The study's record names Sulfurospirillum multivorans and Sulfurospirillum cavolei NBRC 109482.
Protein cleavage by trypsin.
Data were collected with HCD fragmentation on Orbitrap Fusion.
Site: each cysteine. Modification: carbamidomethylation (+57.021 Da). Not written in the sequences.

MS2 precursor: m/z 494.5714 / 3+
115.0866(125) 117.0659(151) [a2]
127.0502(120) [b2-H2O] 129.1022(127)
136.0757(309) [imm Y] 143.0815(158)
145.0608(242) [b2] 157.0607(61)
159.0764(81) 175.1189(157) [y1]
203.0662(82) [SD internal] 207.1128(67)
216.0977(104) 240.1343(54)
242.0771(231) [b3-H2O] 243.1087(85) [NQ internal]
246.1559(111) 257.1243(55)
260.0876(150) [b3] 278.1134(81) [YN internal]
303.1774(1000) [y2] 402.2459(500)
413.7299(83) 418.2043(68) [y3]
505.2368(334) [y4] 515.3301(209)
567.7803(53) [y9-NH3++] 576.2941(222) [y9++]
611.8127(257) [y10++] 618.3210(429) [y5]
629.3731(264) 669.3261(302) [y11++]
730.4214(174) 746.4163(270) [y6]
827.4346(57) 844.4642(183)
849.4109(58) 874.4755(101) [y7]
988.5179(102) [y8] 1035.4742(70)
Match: GSDAYNQKLSDQR, 0.99
Monoisotopic mass: 1480.6906 Da
Mass error: +1.2 ppm
Explained intensity: 65%
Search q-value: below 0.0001
Species: Sulfurospirillum multivorans
Residues the ladder does not order: G1-S2